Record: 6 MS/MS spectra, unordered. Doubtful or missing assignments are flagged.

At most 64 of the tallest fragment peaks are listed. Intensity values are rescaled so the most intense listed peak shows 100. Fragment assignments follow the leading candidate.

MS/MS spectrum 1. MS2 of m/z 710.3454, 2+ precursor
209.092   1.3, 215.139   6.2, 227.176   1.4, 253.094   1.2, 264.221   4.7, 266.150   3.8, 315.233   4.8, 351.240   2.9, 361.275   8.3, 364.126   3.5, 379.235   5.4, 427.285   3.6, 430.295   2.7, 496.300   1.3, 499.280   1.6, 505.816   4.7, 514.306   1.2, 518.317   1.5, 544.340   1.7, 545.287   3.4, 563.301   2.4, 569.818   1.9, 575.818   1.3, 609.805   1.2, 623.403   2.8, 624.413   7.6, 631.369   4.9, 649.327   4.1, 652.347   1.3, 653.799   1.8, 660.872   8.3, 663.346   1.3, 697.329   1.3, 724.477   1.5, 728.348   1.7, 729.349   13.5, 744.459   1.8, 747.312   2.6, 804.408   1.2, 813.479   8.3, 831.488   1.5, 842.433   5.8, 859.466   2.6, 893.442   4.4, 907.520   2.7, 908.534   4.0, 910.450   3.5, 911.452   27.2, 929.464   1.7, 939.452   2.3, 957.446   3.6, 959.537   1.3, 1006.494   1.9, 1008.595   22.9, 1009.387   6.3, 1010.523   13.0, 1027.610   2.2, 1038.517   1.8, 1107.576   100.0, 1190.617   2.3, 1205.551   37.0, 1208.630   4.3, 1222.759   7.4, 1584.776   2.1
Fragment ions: 264.22 y2 +IK(+4.03) | 361.28 y3 +P | 729.35 y6 +SNS(+79.97) | 842.43 y7 +L | 1205.55 y10 +PVS(+79.97) | 653.80 y11^2 +T | 215.14 b2 +LT | 430.30 y4-98 | 544.34 y5-98 | 631.37 y6-98 | 744.46 y7-98 | 911.45 y8-98 | 1010.52 y9-98 | 1107.58 y10-98 | 1208.63 y11-98 | 364.13 int(PVS(+79.97))
Possible peptides: {"LTPVS(+79.97)LSNS(+79.97)PIK(+4.03)": 0.85, "LT(+79.97)PVSLSNS(+79.97)PIK(+4.03)": 0.10}
Same sequence; the site is what is uncertain.
PTMs: phosphorylation on S5, phosphorylation on S9 and a SILAC label on K12
Source protein: Transcriptional regulator ATRX (ATRX, P46100)

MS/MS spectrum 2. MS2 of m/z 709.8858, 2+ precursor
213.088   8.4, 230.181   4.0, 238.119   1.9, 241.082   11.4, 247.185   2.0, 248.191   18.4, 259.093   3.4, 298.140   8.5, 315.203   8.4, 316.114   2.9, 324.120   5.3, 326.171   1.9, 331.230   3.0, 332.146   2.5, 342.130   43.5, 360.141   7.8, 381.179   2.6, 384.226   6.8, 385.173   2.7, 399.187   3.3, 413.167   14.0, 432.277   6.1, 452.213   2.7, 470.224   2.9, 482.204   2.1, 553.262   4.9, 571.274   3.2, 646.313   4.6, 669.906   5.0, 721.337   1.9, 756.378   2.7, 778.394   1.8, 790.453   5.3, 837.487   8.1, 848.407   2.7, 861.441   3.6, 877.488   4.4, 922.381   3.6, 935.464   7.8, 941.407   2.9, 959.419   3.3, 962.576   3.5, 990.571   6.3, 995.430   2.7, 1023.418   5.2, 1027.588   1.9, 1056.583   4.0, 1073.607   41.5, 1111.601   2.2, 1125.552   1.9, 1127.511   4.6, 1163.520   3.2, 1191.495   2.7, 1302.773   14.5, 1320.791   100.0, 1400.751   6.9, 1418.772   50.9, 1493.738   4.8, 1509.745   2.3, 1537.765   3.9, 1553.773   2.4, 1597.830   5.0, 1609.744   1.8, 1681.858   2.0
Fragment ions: 248.19 y2 +PK(+4.03) | 790.45 b7 | 877.49 b8 +S | 990.57 b9 +L | 230.18 y2-18 | 331.23 y3-98 | 1073.61 b10-98 | 962.58 a9 | 1418.77 precursor
Possible peptides: {"R(+6.02)VTENLASLT(+79.97)PK(+4.03)": 0.85}
PTMs: a heavy SILAC label on R1, phosphorylation on T10 and a SILAC label on K12
Source protein: Splicing factor ESS-2 homolog (ESS2, Q96DF8)

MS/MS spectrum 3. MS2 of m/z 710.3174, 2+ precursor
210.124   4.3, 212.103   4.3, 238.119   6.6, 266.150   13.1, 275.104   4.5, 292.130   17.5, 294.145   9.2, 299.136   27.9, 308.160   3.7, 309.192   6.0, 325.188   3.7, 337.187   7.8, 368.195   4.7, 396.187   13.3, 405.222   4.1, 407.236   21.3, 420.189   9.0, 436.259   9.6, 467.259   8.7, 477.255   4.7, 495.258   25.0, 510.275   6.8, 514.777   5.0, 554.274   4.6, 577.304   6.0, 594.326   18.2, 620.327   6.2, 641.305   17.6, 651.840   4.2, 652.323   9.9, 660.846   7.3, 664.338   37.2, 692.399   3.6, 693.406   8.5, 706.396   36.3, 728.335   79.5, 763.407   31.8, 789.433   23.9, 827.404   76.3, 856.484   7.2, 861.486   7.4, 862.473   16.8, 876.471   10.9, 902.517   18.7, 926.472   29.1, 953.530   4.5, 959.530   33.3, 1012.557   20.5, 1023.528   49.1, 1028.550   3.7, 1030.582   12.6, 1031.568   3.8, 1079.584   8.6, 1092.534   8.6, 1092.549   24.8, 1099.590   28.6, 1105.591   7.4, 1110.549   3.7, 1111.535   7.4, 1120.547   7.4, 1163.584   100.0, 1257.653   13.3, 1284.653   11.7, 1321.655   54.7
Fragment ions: 407.24 y3 +PER(+6.02) | 554.27 y4 +M(+15.99) | 641.31 y5 +S | 728.34 y6 +S | 827.40 y7 +V | 926.47 y8 +V | 1023.53 y9 +P | 577.30 y5-64 | 664.34 y6-64 | 763.41 y7-64 | 862.47 y8-64 | 959.53 y9-64 | 1092.55 y10-98 | 1163.58 y11-98 | 212.10 b3-18 | 299.14 b4-98 | 396.19 b5-98 | 495.26 b6-98 | 594.33 b7-98
Possible peptides: {"SAAS(+79.97)PVVSSM(+15.99)PER(+6.02)": 0.75, "S(+79.97)AASPVVSSM(+15.99)PER(+6.02)": 0.25}
Same sequence; the site is what is uncertain.
Source protein: Protein SON (SON, P18583)

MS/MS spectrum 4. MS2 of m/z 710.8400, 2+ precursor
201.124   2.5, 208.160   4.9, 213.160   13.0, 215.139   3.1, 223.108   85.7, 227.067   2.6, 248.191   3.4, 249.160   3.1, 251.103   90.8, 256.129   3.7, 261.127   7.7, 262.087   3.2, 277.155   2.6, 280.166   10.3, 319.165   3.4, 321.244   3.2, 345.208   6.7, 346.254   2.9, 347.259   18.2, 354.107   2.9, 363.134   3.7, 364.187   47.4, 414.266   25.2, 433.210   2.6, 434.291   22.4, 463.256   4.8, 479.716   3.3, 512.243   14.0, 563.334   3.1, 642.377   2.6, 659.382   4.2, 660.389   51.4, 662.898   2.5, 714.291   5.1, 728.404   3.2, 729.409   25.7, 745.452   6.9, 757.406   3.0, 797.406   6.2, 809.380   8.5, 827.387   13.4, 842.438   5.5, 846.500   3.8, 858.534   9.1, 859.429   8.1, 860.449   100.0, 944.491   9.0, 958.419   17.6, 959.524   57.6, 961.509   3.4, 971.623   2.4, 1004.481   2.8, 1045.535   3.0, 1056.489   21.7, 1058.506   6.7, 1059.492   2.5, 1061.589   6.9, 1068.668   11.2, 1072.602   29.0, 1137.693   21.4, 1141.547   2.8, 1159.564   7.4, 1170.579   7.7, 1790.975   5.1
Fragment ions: 347.26 y3 +PVK(+4.03) | 434.29 y4 +S | 563.33 y5 +E | 660.39 y6 +P | 827.39 y7 +S(+79.97) | 958.42 y8 +M | 479.72 y8^2 | 1170.58 y10 +IV | 251.10 b2 +SY | 364.19 b3 +I | 463.26 b4 +V | 642.38 y6-18 | 729.41 y7-98 | 809.38 y7-18 | 860.45 y8-98 | 959.52 y9-98 | 1072.60 y10-98 | 223.11 a2 | 213.16 int(IV) | 249.16 int(YI-28) | 277.16 int(YI)
Possible peptides: {"SYIVMS(+79.97)PESPVK(+4.03)": 0.99}
PTMs: phosphorylation on S6 and a SILAC label on K12
Source protein: Zinc finger and BTB domain-containing protein 44 (ZBTB44, Q8NCP5)

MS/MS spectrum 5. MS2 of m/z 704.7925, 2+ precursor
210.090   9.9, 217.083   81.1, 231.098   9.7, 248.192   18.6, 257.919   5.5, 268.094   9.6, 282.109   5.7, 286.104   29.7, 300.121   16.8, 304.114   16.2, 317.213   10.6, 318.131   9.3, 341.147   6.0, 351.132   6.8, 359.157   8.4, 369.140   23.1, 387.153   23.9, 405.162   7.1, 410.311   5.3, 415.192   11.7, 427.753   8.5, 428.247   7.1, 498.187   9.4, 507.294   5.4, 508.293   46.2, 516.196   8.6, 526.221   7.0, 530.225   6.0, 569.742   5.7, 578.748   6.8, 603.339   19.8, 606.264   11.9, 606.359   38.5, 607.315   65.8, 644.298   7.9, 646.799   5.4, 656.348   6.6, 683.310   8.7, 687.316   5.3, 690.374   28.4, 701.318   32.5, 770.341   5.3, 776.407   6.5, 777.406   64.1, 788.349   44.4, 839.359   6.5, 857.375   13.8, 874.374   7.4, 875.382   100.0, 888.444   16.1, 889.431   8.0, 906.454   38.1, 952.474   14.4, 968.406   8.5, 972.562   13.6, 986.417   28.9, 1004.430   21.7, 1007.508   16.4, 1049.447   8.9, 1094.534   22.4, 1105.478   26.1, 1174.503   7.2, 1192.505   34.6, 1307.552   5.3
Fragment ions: 248.19 y2 +PK(+4.03) | 415.19 y3 +S(+79.97) | 644.30 y5 +TQ | 701.32 y6 +G | 788.35 y7 +S | 875.38 y8 +S | 1004.43 y9 +E | 1105.48 y10 +T | 1192.51 y11 +S | 1307.55 y12 +D | 217.08 b2 +TD | 304.11 b3 +S | 405.16 b4 +T | 317.21 y3-98 | 526.22 y4-17 | 603.34 y6-98 | 683.31 y6-18 | 690.37 y7-98 | 770.34 y7-18 | 777.41 y8-98 | 857.38 y8-18 | 906.45 y9-98 | 986.42 y9-18 | 1007.51 y10-98 | 1094.53 y11-98 | 1174.50 y11-18 | 286.10 b3-18 | 387.15 b4-18 | 516.20 b5-18 | 231.10 int(TE) | 300.12 int(STE-18) | 318.13 int(STE)
Possible peptides: {"TDSTESSGTQS(+79.97)PK(+4.03)": 0.99}
PTMs: phosphorylation on S11 and a SILAC label on K13
Source protein: Adenomatous polyposis coli protein (APC, P25054)

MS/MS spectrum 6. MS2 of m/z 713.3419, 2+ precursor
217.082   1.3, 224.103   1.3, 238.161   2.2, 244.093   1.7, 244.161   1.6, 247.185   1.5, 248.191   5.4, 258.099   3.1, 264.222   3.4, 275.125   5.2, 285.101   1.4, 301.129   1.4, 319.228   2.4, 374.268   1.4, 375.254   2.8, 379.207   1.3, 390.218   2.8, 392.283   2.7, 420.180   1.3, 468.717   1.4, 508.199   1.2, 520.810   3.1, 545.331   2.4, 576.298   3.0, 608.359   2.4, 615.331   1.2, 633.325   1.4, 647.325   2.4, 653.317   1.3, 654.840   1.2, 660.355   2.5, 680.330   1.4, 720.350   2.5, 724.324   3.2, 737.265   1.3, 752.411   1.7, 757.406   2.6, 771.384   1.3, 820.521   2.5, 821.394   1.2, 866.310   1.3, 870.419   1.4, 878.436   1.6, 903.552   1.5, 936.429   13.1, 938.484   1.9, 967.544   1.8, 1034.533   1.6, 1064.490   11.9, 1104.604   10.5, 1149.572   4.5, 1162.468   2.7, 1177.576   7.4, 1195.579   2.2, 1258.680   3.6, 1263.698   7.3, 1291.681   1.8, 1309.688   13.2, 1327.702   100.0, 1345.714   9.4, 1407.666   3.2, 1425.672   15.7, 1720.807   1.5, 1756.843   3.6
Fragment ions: 264.22 y2 +LK(+4.03) | 392.28 y3 +Q | 608.36 y5 +TD | 752.41 y7 +GS | 938.48 y8 +W | 1162.47 b10 | 374.27 y3-18 | 375.25 y3-17 | 390.22 b4-98 | 576.30 b5-98 | 633.33 b6-98 | 720.35 b7-98 | 821.39 b8-98 | 936.43 b9-98 | 468.72 b9-98^2 | 1064.49 b10-98 | 1177.58 b11-98 | 1425.67 precursor
Possible peptides: {"R(+6.02)SAS(+79.97)WGSTDQLK(+4.03)": 0.70, "R(+6.02)S(+79.97)ASWGSTDQLK(+4.03)": 0.25}
Same sequence; the site is what is uncertain.
Source protein: Protein FAM117B (FAM117B, Q6P1L5)

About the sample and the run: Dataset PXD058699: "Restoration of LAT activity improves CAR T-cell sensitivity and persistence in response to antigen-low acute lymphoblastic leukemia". Species: Homo sapiens. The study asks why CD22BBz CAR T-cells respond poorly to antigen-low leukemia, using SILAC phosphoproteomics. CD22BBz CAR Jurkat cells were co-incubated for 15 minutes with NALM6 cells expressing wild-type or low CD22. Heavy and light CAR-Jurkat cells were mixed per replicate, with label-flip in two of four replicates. Digestion of the proteins employed trypsin. Tandem mass spectra were obtained on Q Exactive HF-X. Fragments with a clear isotope pattern were recalculated as singly charged ions.